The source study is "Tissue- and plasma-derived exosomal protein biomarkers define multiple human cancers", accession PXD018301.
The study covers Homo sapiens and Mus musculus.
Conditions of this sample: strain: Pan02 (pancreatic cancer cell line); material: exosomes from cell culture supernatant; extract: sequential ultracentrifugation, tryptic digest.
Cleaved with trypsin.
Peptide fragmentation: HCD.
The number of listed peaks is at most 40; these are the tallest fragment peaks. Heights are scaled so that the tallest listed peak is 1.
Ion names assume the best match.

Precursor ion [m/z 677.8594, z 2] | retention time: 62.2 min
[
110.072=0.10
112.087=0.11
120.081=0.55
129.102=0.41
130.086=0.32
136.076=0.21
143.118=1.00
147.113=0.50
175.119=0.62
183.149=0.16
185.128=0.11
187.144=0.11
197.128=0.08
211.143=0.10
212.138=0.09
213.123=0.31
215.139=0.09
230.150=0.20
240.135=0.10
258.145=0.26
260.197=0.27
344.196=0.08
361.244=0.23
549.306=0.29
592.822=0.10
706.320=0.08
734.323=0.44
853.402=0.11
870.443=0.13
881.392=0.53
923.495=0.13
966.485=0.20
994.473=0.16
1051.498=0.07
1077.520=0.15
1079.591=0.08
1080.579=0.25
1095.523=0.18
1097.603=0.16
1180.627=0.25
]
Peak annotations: 147.113 is y1 +K, 260.197 is y2 +L, 361.244 is y3 +T, 734.323 is b7, 881.392 is b8 +F, 994.473 is b9 +I, 1095.523 is b10 +T, 129.102 is y1-H2O, 130.086 is y1-NH3, 1077.520 is b10-H2O, 853.402 is a8, 966.485 is a9, 112.087 is Imm-R-NH3, 120.081 is Imm-F
Putative IDs: {"C[Carbamidomethyl]RSSGSVFITLK": 0.90}
Error: -2.4 ppm
Matched intensity: 45%
Protein match: Signal recognition particle 14 kDa protein (Srp14, P16254)
Observed mass: 1353.704 Da